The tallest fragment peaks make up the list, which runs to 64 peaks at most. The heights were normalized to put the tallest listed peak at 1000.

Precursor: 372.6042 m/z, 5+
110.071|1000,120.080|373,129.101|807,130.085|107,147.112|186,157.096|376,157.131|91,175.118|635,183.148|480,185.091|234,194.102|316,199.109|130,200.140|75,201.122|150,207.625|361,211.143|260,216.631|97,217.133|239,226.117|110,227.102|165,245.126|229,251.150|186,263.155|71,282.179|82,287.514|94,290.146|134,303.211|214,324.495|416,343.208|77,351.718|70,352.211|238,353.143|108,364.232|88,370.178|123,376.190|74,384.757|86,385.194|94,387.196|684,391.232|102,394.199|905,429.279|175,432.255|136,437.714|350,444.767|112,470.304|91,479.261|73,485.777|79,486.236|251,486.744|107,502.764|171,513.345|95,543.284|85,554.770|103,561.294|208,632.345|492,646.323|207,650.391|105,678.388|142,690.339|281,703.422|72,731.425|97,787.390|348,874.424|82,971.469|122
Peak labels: 110.071: imm H; 157.096: int(PS-28); 175.118: y1; 183.148: a2; 185.091: int(PS); 200.140: int(AK); 207.625: y3-18^2+; 211.143: b2; 216.631: y3^2+; 227.102: int(PE); 251.150: int(LH); 263.155: b5^2+; 282.179: b3; 303.211: y2; 324.495: y8^3+; 364.232: int(LLH); 370.178: y9^3+; 385.194: y6-18^2+; 394.199: y6^2+; 432.255: y3; 437.714: y7^2+; 444.767: b8^2+; 479.261: int(DLLH); 486.236: y8^2+; 543.284: y4-18; 554.770: y9^2+; 561.294: y4; 690.339: y5; 787.390: y6; 874.424: y7; 971.469: y8
Ranked matches: {"PLAKDLLHPSPEEEKR": 0.99}
Molecular formula: C82H135N23O26
Intensity explained: 56%
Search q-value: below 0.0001
Protein: Small ribosomal subunit protein eS27 (RPS27, P42677)
Position in protein: 2-17
Neutral mass: 1857.985 Da
Order taken from the database: P1-L2, K4-D5

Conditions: The sample was sourced from Homo sapiens. RIPA lysis, anti-FLAG M2 bead immunoprecipitation, FASP trypsin digestion; nanoLC (C18, 60 min gradient) on Orbitrap Exploris 480 with FAIMS (-40/-60 V), DDA HCD, label-free. Sample details: strain: A549; material: cell lysate immunoprecipitate; extract: anti-FLAG immunoprecipitation. The sample was digested using trypsin. Run on Orbitrap Exploris 480, fragmented with HCD.